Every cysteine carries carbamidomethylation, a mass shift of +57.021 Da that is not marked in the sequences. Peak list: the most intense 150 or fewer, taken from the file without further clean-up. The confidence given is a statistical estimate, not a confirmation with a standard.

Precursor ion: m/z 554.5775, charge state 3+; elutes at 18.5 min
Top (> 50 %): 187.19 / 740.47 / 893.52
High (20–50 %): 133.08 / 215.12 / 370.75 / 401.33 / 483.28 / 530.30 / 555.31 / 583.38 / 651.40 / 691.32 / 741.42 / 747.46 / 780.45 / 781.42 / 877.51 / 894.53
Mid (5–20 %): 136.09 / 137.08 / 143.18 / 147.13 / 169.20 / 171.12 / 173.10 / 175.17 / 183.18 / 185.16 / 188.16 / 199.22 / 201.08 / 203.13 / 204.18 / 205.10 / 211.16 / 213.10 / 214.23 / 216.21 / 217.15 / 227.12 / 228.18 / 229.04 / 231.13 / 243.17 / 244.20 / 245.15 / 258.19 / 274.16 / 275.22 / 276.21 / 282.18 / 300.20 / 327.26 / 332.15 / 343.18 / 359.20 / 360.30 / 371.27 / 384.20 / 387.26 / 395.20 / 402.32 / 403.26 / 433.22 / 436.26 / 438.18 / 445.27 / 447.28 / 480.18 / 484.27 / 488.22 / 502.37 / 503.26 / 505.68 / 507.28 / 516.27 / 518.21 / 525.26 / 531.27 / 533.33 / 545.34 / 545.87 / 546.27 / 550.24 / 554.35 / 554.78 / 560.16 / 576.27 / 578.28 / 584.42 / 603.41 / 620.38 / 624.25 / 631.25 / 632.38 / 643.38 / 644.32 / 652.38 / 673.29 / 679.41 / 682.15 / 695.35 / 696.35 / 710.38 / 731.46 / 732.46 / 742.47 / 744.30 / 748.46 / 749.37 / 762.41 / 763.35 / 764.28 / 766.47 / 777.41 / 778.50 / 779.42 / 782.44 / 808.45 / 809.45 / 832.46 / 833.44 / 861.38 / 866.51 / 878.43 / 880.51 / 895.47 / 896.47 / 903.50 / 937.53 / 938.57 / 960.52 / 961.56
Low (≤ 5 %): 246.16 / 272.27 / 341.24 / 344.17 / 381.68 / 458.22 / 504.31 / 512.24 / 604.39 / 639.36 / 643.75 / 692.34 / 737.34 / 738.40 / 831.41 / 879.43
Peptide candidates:
- IMDTDDACPLEPER (confident)
Modifications: only the fixed ones; Elemental formula: C67H108N18O27S2; Calculated mass: 1660.7073 Da; Precursor error: +2.0 ppm; Bond coverage: 9 of 13; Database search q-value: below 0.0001; From protein: AAA ATPase containing von Willebrand factor type A (VWA) domain (Nmar_1528, A9A4X0); Position in protein: 255-268; Taxon: Nitrosopumilus maritimus; Stretches of unproven order: I1-M2, D3-D5, P12-E13
Ion assignments: 740.47 is y6, 741.42 is y6 isotope, 401.33 is y3, 370.75 is y6++, 530.30 is y4, 691.32 is b6, 175.17 is y1, 217.15 is a2, 643.38 is y5, 762.41 is b7, 631.25 is b11++, 531.27 is y4 isotope, 402.32 is y3 isotope, 763.35 is b7 isotope, 245.15 is b2, 673.29 is b6-H2O, 227.12 is b2-H2O, 576.27 is b5, 512.24 is y4-H2O, 692.34 is b6 isotope

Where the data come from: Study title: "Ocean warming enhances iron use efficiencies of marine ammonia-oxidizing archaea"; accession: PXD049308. Sample organism: Nitrosopumilus maritimus SCM1. Recorded for this sample: strain: SCM1; material: whole cells; medium: trace metal clean medium with 1 mM ammonia. Peptides were generated by digestion with trypsin. Acquired on Orbitrap Fusion. Low-resolution MS/MS; allow 0.5 m/z on fragment masses.